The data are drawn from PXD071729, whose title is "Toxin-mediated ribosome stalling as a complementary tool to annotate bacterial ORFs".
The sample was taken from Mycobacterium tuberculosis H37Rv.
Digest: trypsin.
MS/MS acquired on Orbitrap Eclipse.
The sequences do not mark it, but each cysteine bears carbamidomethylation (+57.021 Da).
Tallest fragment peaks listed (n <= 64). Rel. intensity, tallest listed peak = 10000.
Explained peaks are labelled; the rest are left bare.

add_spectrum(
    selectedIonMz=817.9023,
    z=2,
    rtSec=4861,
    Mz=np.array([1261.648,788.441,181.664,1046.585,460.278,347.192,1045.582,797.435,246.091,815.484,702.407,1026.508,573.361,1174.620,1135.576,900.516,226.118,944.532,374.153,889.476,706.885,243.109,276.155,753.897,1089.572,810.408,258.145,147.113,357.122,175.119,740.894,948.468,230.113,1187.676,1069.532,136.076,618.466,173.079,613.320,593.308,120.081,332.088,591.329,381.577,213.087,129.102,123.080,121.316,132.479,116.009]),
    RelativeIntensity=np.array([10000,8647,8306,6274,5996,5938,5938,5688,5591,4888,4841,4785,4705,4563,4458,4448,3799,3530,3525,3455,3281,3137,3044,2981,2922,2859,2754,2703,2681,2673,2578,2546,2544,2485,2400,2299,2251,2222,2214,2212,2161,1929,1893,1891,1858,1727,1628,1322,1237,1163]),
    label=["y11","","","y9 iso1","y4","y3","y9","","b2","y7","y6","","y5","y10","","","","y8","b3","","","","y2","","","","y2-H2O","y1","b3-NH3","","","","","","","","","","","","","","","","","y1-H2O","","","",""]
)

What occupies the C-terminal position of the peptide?
Lysine (K).

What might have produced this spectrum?
MNQSETEIEILAEK (near certain, 99%)